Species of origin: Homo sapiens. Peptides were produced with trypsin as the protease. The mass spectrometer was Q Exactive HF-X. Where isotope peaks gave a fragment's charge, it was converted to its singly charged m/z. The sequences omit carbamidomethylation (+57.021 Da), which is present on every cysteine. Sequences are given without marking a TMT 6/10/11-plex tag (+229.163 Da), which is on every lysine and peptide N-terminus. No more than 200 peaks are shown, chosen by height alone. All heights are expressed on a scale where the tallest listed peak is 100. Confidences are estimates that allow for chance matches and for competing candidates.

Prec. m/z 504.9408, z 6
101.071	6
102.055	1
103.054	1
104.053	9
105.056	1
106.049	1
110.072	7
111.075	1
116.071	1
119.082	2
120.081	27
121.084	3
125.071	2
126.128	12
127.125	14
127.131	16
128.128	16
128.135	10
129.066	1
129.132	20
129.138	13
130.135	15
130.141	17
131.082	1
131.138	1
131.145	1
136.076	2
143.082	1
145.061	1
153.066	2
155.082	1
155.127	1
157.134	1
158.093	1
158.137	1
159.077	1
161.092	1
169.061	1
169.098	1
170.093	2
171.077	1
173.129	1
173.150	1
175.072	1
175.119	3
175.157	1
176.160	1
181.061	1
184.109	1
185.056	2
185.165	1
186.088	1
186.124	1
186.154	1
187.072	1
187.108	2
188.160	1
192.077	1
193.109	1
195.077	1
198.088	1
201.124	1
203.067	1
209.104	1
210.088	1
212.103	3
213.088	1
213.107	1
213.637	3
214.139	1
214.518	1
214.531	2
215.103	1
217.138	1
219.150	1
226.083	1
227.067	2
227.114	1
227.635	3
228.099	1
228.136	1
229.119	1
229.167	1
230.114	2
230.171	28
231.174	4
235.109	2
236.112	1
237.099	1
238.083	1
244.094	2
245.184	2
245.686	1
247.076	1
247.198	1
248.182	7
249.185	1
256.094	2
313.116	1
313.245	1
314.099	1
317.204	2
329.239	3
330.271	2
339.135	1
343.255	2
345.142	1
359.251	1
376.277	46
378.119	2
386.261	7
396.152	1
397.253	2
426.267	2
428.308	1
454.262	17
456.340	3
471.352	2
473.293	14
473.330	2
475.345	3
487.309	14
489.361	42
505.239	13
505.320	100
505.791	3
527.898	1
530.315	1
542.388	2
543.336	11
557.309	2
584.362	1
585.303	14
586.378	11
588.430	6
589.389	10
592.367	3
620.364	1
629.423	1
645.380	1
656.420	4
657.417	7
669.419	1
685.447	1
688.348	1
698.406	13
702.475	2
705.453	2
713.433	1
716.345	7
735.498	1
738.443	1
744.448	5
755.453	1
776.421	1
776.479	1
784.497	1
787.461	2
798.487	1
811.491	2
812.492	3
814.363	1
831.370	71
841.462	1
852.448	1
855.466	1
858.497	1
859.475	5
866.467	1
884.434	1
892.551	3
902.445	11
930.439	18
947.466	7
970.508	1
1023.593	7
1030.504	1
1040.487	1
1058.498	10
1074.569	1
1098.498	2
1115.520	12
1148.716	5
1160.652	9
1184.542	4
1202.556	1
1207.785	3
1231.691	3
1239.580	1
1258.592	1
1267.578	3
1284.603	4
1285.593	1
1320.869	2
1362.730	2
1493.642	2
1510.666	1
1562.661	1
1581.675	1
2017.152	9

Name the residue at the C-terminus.
Lysine, i.e. K.

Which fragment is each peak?
| m/z | ion |
|---|---|
| 376.277 | y1 |
| 489.361 | y2 |
| 245.184 | y2 2+ |
| 588.430 | y3 |
| 735.498 | y4 |
| 1207.785 | y6 |
| 1320.869 | y7 |
| 317.204 | b1 |
| 454.262 | b2 |
| 227.635 | b2 2+ |
| 585.303 | b3 |
| 716.345 | b4 |
| 831.370 | b5 |
| 930.439 | b6 |
| 1058.498 | b7 |
| 1115.520 | b8 |
| 1202.556 | b9 |
| 359.251 | y1-NH3 |
| 471.352 | y2-H2O |
| 1040.487 | b7-H2O |
| 1098.498 | b8-NH3 |
| 1184.542 | b9-H2O |
| 426.267 | a2 |
| 557.309 | a3 |
| 688.348 | a4 |
| 902.445 | a6 |
| 1030.504 | a7 |
| 131.082 | internal-SA-CO |
| 145.061 | internal-GS |
| 158.093 | internal-QG-CO |
| 159.077 | internal-SA |
| 175.072 | internal-DS-CO |
| 185.056 | internal-DS-H2O |
| 186.088 | internal-QG |
| 187.108 | internal-DV-CO |
| 203.067 | internal-DS |
| 212.103 | internal-TQ-H2O |
| 215.103 | internal-DV |
| 228.136 | internal-VQ |
| 230.114 | internal-TQ |
| 244.094 | internal-QD |
| 247.076 | internal-MD |
| 345.142 | internal-TQD |
| 378.119 | internal-MMD |
| 473.293 | internal-KD |
| 542.388 | internal-AIK |
| 586.378 | internal-IKD |
| 620.364 | internal-KDF |
| 629.423 | internal-SAIK |
| 657.417 | internal-AIKD |
| 101.071 | immonium Q |
| 104.053 | immonium M |
| 110.072 | immonium H |
| 120.081 | immonium F |
| 230.171 | intact tag |
| 126.128 | reporter |
| 127.125 | reporter |
| 127.131 | reporter |
| 128.128 | reporter |
| 128.135 | reporter |
| 129.132 | reporter |
| 129.138 | reporter |
| 130.135 | reporter |
| 130.141 | reporter |
| 131.138 | reporter |
| 131.145 | reporter |
| 105.056 | immonium M M+1 |
| 111.075 | immonium H M+1 |
| 121.084 | immonium F M+1 |
| 213.107 | internal-TQ-H2O M+1 |
| 231.174 | intact tag M+1 |
| 245.686 | y2 2+ M+1 |

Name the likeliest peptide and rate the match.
{"SHMMDVQGSTQDSAIKDFVLK": "99%"}